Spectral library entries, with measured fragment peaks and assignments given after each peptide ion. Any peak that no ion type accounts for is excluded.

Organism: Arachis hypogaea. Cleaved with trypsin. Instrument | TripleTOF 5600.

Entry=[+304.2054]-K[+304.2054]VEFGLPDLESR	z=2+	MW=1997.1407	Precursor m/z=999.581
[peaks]
175.117	30 = y1
262.152	60 = y2
305.215	43 = whole tag
504.279	91 = y4
716.347	30 = y6
737.526	40 = b1
829.431	27 = y7
836.572	41 = b2
886.467	33 = y8
991.067	33 = prec-NH3^2+
1033.527	57 = y9
1112.691	22 = b4
1162.592	43 = y10
1261.649	100 = y11
1282.799	30 = b6
1494.855	36 = b8
Chance of being right: 0.99

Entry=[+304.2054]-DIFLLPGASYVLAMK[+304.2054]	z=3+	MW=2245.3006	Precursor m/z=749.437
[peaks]
127.086	7 = internal PG-CO
136.076	42 = Imm-Y
155.081	23 = internal PG
213.158	7 = internal VL
223.107	7 = internal SY-CO
226.117	16 = internal PGA
251.101	6 = internal SY
305.212	10 = whole tag
420.235	75 = b1
451.323	47 = y1
505.327	6 = a2
533.327	28 = b2
575.282	6 = internal PGASYV
582.362	16 = y2
652.406	18 = a3
653.395	28 = y3
680.382	72 = b3
766.478	28 = y4
793.470	100 = b4
865.550	9 = y5
906.566	84 = b5
1200.691	10 = b9-H2O
Chance of being right: 0.99